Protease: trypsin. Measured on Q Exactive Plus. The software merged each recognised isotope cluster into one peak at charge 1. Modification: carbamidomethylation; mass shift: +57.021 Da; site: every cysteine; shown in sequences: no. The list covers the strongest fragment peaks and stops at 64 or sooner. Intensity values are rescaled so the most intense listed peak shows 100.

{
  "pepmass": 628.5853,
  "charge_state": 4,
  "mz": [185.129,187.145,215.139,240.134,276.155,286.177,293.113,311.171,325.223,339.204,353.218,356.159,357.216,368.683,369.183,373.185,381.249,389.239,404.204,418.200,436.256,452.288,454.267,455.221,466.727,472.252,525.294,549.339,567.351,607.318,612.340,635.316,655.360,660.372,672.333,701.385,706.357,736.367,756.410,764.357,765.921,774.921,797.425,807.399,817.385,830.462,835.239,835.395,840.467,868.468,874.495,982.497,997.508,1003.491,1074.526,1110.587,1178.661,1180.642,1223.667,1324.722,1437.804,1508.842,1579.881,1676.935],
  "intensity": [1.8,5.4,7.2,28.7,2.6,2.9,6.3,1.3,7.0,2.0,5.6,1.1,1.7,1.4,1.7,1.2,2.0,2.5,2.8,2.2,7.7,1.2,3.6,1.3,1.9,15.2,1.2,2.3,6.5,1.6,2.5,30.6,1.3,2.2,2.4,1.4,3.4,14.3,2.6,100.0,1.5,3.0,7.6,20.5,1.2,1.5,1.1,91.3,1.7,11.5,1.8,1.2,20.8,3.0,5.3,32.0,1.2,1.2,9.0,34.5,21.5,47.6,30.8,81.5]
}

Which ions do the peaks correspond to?
b6 (764.357) | b7 (835.395) | y15 (1676.935) | y13 (1508.842) | y11 (1324.722) | y9 (1110.587) | y14 (1579.881) | b5 (635.316) | internal APA (240.134) | y12 (1437.804) | y8 (997.508) | a7 (807.399) | b4 (472.252) | a6 (736.367) | y7 (868.468) | y10 (1223.667) | y6 (797.425) | internal LT (215.139) | internal PAALTI (567.351) | internal YE (293.113) | internal PAAL (353.218) | internal LT-CO (187.145) | b10 (1074.526) | internal PAALT (454.267) | b9 (1003.491) | internal ALT (286.177) | y2 (276.155) | y10^2 (612.340) | y3 (389.239) | y5 (660.372) | b7^2 (418.200) | b8^2 (466.727) | internal AL (185.129) | y16^2 (874.495) | internal AALT (357.216) | a5 (607.318) | y15-NH3^2 (830.462) | b4-NH3 (455.221) | internal APAA (311.171) | b7-H2O (817.385) | b3 (373.185) | b3-NH3 (356.159)

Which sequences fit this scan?
1. SREVYEAPAALTIIEAHRDLEK (very high)

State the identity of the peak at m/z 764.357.
m/z 764.357 represents b6, namely the first 6 residues (SREVYE), charge 1+.

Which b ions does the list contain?
b3, b4, b5, b6, b7, b8, b9 and b10.